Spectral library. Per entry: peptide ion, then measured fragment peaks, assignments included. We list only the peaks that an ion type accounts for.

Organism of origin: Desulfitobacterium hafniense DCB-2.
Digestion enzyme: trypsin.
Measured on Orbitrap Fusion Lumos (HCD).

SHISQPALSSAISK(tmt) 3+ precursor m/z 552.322
[110.0723,65] [immonium H] [169.0988,52] [int(PA)] [173.1301,34] [int(IS-28)] [201.1254,28] [int(IS)] [225.1004,289] [b2] [230.1725,123] [intact tag]
[268.1373,27] [b5-18^2] [277.1423,29] [b5^2] [282.1838,29] [int(PAL)] [325.6697,180] [b6^2] [338.1856,184] [b3] [361.1884,103] [b7^2]
[376.2794,292] [y1] [407.2076,37] [b4-18] [417.7311,39] [b8^2] [425.2184,58] [b4] [463.3120,1000] [y2] [535.2673,178] [b5-18]
[576.3970,421] [y3] [647.4348,140] [y4] [693.3746,25] [a7] [703.3574,31] [b7-18] [721.3686,256] [b7] [734.4671,94] [y5]
[821.4996,115] [y6] [834.4530,39] [b8] [903.4750,30] [b9-18] [934.5854,36] [y7] [990.5087,27] [b10-18] [1061.5420,29] [b11-18]
[1079.5565,29] [b11]
Assignment confidence: 99%

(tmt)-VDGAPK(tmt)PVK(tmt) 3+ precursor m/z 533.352
[230.1723,1000] [intact tag] [301.2466,279] [a1] [329.2419,181] [b1] [376.2798,280] [y1] [444.2706,299] [b2] [501.2929,96] [b3]
[513.8273,168] [b6^2] [513.8630,288] [y5^2] [544.3354,119] [a4] [572.3305,233] [b4] [572.4032,510] [y3] [577.8928,235] [y7^2]
[635.4075,122] [y8^2] [1026.7202,60] [y5]
Assignment confidence: 99%

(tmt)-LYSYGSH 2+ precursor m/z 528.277
[110.0724,564] [immonium H] [136.0771,191] [immonium Y] [156.0783,1000] [y1] [225.1004,149] [y2-18] [230.1725,312] [intact tag] [243.1112,149] [y2]
[282.1225,31] [y3-18] [300.1332,72] [y3] [315.2626,146] [a1] [343.2578,317] [b1] [463.1981,35] [y4] [478.3276,51] [a2]
[506.3229,282] [b2] [519.2720,22] [p-18^2] [550.2311,26] [y5] [565.3604,87] [a3] [575.3447,95] [b3-18] [593.3553,402] [b3]
[728.4246,154] [a4] [738.4089,51] [b4-18] [756.4198,154] [b4] [785.4462,19] [a5] [813.4417,324] [b5] [872.4791,191] [a6]
[882.4634,49] [b6-18] [900.4742,93] [b6]
Assignment confidence: 99%

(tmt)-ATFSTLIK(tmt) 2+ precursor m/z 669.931
[230.1722,1000] [intact tag] [273.2149,269] [a1] [301.2102,369] [b1] [374.2639,113] [a2] [376.2796,605] [y1] [402.2592,330] [b2]
[489.3647,338] [y2] [521.3339,139] [a3] [549.3290,241] [b3] [602.4498,189] [y3] [608.3665,68] [a4] [618.3510,51] [b4-18]
[636.3617,295] [b4] [660.9250,100] [p-18^2] [703.4984,160] [y4] [709.4153,148] [a5] [719.3998,189] [b5-18] [737.4102,487] [b5]
[790.5310,244] [y5] [822.5000,113] [a6] [832.4842,132] [b6-18] [850.4954,426] [b6] [937.6013,185] [y6] [963.5801,267] [b7]
[1038.6495,232] [y7]
Assignment confidence: 99%

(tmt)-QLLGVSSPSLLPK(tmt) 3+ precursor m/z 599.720
[157.0988,40] [int(GV)] [167.0832,92] [int(SP-18)] [185.0939,68] [int(SP)] [230.1725,121] [intact tag] [237.1705,78] [y2^2] [280.1685,64] [int(PSL-18)]
[298.1792,60] [int(PSL)] [330.2376,19] [a1] [358.2332,86] [b1] [376.2804,174] [y1] [443.3235,18] [a2] [471.3188,138] [b2]
[473.3344,1000] [y2] [556.4091,16] [a3] [584.4041,158] [b3] [586.4196,89] [y3] [641.4259,335] [b4] [699.5049,20] [y4]
[712.4998,50] [a5] [740.4950,216] [b5] [786.5374,24] [y5] [809.5171,86] [b6-18] [827.5283,137] [b6] [883.5905,30] [y6]
[886.5656,34] [a7] [896.5499,117] [b7-18] [914.5607,137] [b7] [1070.6516,15] [a9] [1080.6357,96] [b9-18] [1098.6473,68] [b9]
[1211.7318,18] [b10]
Assignment confidence: 99%

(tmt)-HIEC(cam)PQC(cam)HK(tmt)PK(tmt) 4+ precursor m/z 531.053
[110.0722,299] [immonium H] [133.0442,273] [immonium C(cam)] [226.1205,128] [int(PQ)] [230.1720,987] [intact tag] [305.1851,230] [b3^2] [339.2375,97] [a1]
[367.2334,611] [b1] [376.2795,315] [y1] [385.2008,175] [b4^2] [386.1528,90] [int(C(cam)PQ)] [415.8021,197] [y3^2] [473.3338,1000] [y2]
[480.3183,216] [b2] [484.3313,241] [y4^2] [564.3476,450] [y5^2] [609.3621,537] [b3] [619.8640,163] [y6-17^2] [620.3648,213] [y6-17^2 M+1]
[628.3768,111] [y6^2] [655.3607,116] [int(C(cam)HK(tmt))] [676.9040,296] [y7^2] [741.4009,132] [a4] [769.3937,366] [b4]
Assignment confidence: 99%